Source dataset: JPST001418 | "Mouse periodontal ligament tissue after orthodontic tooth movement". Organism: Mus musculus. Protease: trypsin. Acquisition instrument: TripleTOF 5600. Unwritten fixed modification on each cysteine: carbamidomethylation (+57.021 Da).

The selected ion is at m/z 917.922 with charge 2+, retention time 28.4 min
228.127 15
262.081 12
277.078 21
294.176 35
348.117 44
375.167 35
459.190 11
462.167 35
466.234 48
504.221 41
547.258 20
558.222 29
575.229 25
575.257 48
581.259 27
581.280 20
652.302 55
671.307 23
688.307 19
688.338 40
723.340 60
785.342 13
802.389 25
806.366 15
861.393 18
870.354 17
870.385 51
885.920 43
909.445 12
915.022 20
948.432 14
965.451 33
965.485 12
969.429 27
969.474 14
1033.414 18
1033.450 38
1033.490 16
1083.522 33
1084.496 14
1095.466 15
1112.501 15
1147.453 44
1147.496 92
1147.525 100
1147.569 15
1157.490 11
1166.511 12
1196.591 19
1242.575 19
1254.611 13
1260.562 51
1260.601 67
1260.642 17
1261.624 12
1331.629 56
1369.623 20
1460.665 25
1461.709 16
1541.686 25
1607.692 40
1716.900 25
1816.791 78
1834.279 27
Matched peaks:
m/z 294.176: y2 +FK
m/z 466.234: y4 +GD
m/z 581.259: y5 +D
m/z 652.302: y6 +A
m/z 723.340: y7 +A
m/z 870.354: y8 +M[Oxidation]
m/z 1033.414: y9 +Y
m/z 1147.453: y10 +N
m/z 1260.562: y11 +I
m/z 1331.629: y12 +A
m/z 1460.665: y13 +E
m/z 1607.692: y14 +M[Oxidation]
m/z 375.167: b3 +LNM[Oxidation]
m/z 504.221: b4 +E
m/z 575.257: b5 +A
m/z 688.338: b6 +I
m/z 802.389: b7 +N
m/z 965.451: b8 +Y
m/z 1112.501: b9 +M[Oxidation]
m/z 1242.575: y11-H2O
m/z 558.222: b5-NH3
m/z 671.307: b6-NH3
m/z 785.342: b7-NH3
m/z 948.432: b8-NH3
m/z 1095.466: b9-NH3
m/z 1166.511: b10-NH3
m/z 547.258: a5
m/z 1084.496: a9
m/z 462.167: internal NM[Oxidation]EA
Putative peptide: LNM[Oxidation]EAINYM[Oxidation]AADGDFK
Assignment confidence: 99%
Alternatives: nothing close
Modified residues: oxidation on M3 and oxidation on M9
Chemical formula: C78H119N19O28S2
Share of listed intensity explained: 47%
Cleavages seen: 12 of 15
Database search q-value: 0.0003
Observed mass: 1833.829 Da